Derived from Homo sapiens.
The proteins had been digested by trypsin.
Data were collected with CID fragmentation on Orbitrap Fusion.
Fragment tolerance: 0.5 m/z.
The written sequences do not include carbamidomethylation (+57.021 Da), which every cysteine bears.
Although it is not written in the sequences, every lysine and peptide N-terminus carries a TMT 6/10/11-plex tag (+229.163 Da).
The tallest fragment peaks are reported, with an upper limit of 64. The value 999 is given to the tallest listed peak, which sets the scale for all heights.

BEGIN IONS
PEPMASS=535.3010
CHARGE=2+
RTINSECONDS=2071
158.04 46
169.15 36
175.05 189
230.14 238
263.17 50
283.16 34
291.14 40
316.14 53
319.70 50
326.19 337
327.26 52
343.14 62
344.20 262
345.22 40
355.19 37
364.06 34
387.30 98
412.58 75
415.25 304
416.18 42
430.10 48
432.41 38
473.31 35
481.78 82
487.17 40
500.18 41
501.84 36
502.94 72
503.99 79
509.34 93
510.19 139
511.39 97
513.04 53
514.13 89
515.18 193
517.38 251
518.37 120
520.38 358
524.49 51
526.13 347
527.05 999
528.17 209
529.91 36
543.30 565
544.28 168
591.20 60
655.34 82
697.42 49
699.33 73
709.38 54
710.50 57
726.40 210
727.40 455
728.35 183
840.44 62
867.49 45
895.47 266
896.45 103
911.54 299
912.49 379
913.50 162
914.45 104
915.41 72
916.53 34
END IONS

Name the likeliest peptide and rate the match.
NAQPSPAR (99%)

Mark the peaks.
158.04 = y1-NH3; 175.05 = y1; 316.14 = a1; 326.19 = y3-NH3; 343.14 = y3; 344.20 = b1; 387.30 = a2; 415.25 = b2; 416.18 = b2 isotope; 509.34 = y5-H2O; 510.19 = y5-NH3; 515.18 = a3; 526.13 = p-H2O++; 543.30 = b3; 544.28 = b3 isotope; 655.34 = y6; 726.40 = y7; 727.40 = b5; 728.35 = b5 isotope; 867.49 = a7; 895.47 = b7; 896.45 = b7 isotope

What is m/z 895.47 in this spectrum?
That's b7 at m/z 895.47, in other words the first 7 residues (NAQPSPA), charge 1+.

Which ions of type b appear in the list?
b1, b2, b3, b5 and b7.

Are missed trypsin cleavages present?
None.